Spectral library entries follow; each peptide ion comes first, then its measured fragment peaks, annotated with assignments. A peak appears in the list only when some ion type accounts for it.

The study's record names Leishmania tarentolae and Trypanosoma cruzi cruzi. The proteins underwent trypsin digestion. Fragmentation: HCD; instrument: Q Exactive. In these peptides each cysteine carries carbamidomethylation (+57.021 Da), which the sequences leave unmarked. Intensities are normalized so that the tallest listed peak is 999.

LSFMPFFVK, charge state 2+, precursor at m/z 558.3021
84.081	25	imm K-NH3
86.097	999	imm L/I
104.053	51	imm M
120.081	674	imm F
129.102	42	y1-H2O
130.086	32	y1-NH3
147.113	77	y1
173.128	276	a2
183.113	26	b2-H2O
201.123	173	b2
207.113	62	int(SF-CO)
217.133	57	int(PF-CO)
235.108	44	int(SF)
245.128	140	int(PF)
246.181	50	y2
251.121	115	int(FM-CO)
279.115	29	int(FM)
330.181	162	b3-H2O
348.191	40	b3
376.169	26	int(FMP)
392.197	205	int(PFF)
393.249	104	y3
491.266	72	int(PFFV)
523.237	21	int(FMPF)
637.371	416	y5
768.412	115	y6
915.479	96	y7
1002.510	111	y8
Estimated confidence: confident, 99%

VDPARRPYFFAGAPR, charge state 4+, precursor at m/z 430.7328
120.081	999	imm F
129.066	32	int(AG)
136.075	27	imm Y
136.590	50	y2++
158.093	45	y1-NH3
169.097	84	int(PA)
175.119	255	y1
187.108	72	a2
215.102	50	b2
255.145	285	y2-NH3
272.172	457	y2
343.209	73	y3
400.230	972	y4
471.268	312	y5
478.258	65	b8++
502.609	160	y13+++
551.794	169	b9++
618.336	54	y6
625.327	113	b10++
689.362	52	b12++
Estimated confidence: confident, 99%

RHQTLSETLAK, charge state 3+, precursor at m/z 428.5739
101.071	457	imm Q
102.055	165	imm E
110.072	356	imm H
112.088	144	imm R-NH3
129.103	888	y1-H2O
130.087	578	y1-NH3
147.113	732	y1
147.588	132	b2++
187.145	271	int(TL-CO)
200.140	139	y2-H2O
211.617	269	b3++
215.140	146	int(TL)
217.082	186	int(SE)
218.150	740	y2
253.135	220	b4-H2O++
262.141	342	b4++
294.168	850	b2
300.120	274	int(SET-H2O)
318.130	261	int(SET)
331.234	186	y3
422.226	283	b3
432.281	321	y4
468.240	134	b8-H2O++
505.264	344	b4-H2O
523.274	547	b4
561.327	176	y5
648.357	999	y6
761.443	319	y7
Estimated confidence: confident, 99%

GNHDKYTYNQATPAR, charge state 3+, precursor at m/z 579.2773
136.076	999	imm Y
155.046	55	b2-NH3
172.072	71	b2
175.120	285	y1
237.124	143	int(YT-CO)
243.110	66	int(NQ)
246.157	38	y2
253.094	66	int(HD)
265.118	71	int(YT)
278.114	50	int(YN)
291.120	116	b3-H2O
292.105	63	b3-NH3
309.131	64	b3
326.183	188	y3-NH3
343.210	503	y3
424.158	121	b4
444.257	554	y4
497.286	68	y5-H2O
515.295	777	y5
552.255	55	b5
625.343	62	y6-H2O
626.330	163	y6-NH3
643.355	366	y6
697.309	70	b12++
715.314	78	b6
740.372	65	y7-NH3
757.398	266	y7
798.359	64	b7-H2O
816.361	80	b7
920.461	57	y8
961.419	35	b8-H2O
979.431	39	b8
Estimated confidence: confident, 99%